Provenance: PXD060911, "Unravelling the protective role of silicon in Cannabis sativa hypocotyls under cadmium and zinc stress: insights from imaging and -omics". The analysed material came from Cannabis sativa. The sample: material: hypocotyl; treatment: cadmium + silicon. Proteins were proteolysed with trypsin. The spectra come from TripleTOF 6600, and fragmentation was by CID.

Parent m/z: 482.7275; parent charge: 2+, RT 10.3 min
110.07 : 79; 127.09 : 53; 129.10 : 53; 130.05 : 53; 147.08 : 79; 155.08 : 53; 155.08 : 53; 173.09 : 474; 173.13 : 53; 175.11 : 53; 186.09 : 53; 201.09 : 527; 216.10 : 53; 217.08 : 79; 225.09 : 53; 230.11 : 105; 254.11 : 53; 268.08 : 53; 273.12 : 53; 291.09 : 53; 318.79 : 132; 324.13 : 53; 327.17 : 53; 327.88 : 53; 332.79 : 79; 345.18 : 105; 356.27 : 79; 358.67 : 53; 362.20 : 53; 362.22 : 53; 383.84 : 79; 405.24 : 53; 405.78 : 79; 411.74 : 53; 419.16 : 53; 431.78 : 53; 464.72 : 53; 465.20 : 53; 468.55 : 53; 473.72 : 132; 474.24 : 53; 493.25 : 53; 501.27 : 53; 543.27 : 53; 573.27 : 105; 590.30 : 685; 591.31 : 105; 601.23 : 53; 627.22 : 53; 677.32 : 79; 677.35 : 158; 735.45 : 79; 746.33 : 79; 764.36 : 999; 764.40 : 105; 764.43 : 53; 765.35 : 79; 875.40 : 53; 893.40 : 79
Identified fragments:
129.10	y1-H2O
173.09	a2
201.09	b2
217.08	int ES
345.18	y3-NH3
362.20	y3
473.72	precursor-H2O(2+)
493.25	y4
573.27	y5-NH3
590.30	y5
677.32	y6
764.36	y7
875.40	y8-H2O
893.40	y8
Leading candidate: AESSPMNTK
Certainty: confident, 99%
Close rivals: none in contention
Mods: none
Chemical formula: C38H65N11O16S
Theoretical neutral mass: 963.4331 Da
Mass error: +7.6 ppm
Matched intensity: 54%
Bond coverage: 6 of 8
Precursor neutral mass: 963.440 Da
Stretches of unproven order: N7-K9